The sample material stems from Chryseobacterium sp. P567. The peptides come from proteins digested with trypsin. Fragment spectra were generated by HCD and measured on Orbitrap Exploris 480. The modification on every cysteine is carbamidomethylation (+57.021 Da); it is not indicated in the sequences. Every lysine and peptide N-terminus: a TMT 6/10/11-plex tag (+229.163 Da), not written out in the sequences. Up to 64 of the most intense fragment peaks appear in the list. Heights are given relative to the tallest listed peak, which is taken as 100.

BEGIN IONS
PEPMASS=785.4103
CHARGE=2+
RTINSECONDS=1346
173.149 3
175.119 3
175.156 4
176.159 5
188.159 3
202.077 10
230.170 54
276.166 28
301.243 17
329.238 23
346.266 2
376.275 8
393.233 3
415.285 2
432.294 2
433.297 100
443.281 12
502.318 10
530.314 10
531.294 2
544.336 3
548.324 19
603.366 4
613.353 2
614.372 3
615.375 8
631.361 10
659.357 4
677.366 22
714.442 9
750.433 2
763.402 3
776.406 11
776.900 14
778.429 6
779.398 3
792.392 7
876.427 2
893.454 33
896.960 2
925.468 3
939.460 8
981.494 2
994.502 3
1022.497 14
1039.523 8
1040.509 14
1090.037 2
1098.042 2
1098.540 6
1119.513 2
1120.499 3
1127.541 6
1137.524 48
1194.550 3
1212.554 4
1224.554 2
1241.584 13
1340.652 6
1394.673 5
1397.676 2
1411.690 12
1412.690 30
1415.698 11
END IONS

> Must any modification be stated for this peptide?
Reportable modification: yes; deamidation on N8.

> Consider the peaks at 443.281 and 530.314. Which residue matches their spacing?
The peaks are 87.033 apart, matching serine (S) with residue mass 87.032.

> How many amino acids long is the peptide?
Length: 10 residues.

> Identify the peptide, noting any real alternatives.
1. VNSTFDEN[+0.9840]GK, probability 99%

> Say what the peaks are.
376.275 y1
433.297 y2
548.324 y3
677.366 y4
792.392 y5
939.460 y6
1040.509 y7
1127.541 y8
1241.584 y9
329.238 b1
443.281 b2
530.314 b3
631.361 b4
778.429 b5
893.454 b6
1022.497 b7
1137.524 b8
1194.550 b9
531.294 y3-NH3
659.357 y4-H2O
1224.554 y9-NH3
613.353 b4-H2O
876.427 b6-NH3
1119.513 b8-H2O
1120.499 b8-NH3
301.243 a1
415.285 a2
502.318 a3
603.366 a4
750.433 a5
994.502 a7
776.406 p-H2O++
776.900 p-NH3++
230.170 whole tag

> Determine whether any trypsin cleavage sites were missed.
Count: 0.

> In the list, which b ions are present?
b1, b2, b3, b4, b5, b6, b7, b8 and b9.